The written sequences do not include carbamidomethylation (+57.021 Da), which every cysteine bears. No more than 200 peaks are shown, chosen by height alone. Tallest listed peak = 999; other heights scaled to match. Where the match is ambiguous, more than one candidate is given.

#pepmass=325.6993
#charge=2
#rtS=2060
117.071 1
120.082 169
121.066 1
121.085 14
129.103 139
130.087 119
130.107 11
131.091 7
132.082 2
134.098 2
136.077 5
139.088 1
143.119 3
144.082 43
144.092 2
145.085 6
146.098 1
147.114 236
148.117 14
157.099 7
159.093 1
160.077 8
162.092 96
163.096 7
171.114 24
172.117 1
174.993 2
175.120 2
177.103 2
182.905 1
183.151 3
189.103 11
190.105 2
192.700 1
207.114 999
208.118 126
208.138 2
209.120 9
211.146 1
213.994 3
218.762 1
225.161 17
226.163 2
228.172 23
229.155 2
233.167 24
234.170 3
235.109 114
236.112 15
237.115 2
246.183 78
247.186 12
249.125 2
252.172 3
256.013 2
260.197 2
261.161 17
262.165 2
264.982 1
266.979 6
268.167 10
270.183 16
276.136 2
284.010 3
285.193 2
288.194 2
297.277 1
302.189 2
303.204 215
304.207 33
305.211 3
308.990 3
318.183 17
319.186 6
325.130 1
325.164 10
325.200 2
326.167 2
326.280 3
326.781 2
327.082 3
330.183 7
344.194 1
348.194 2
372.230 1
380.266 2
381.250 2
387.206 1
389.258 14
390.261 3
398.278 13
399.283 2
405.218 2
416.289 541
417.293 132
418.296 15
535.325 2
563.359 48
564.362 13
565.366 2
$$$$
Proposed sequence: SFLGVK
Assignment confidence: confident, 99%
Error: +6.3 ppm
Cleavages seen: 5 of 5
From protein: Paired amphipathic helix protein Sin3b (SIN3B, O75182)
Residues: 364-369
Species: Homo sapiens
Measured neutral mass: 649.384 Da
Order not fixed by the main ion series: none
Fragment annotation: 120.082 immonium F; 121.085 immonium F 13C; 129.103 y1-H2O; 130.087 y1-NH3; 130.107 y1-H2O 13C; 131.091 y1-NH3 13C; 143.119 internal-LG-CO; 147.114 y1; 148.117 y1 13C; 157.099 internal-GV; 171.114 internal-LG; 172.117 internal-LG 13C; 207.114 a2; 208.118 a2 13C; 209.120 a2 13C2; 228.172 y2-H2O; 229.155 y2-NH3; 233.167 internal-FL-CO; 234.170 internal-FL-CO 13C; 235.109 b2; 236.112 b2 13C; 237.115 b2 13C2; 246.183 y2; 247.186 y2 13C; 261.161 internal-FL; 262.165 internal-FL 13C; 270.183 internal-LGV; 285.193 y3-H2O; 303.204 y3; 304.207 y3 13C; 305.211 y3 13C2; 318.183 internal-FLG; 319.186 internal-FLG 13C; 330.183 b3-H2O; 348.194 b3; 387.206 b4-H2O; 398.278 y4-H2O; 399.283 y4-H2O 13C; 405.218 b4; 416.289 y4; 417.293 y4 13C; 418.296 y4 13C2; 563.359 y5; 564.362 y5 13C; 565.366 y5 13C2

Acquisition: The material is from Homo sapiens. The protein sample was treated with trypsin for digestion. Ion dissociation was performed by HCD.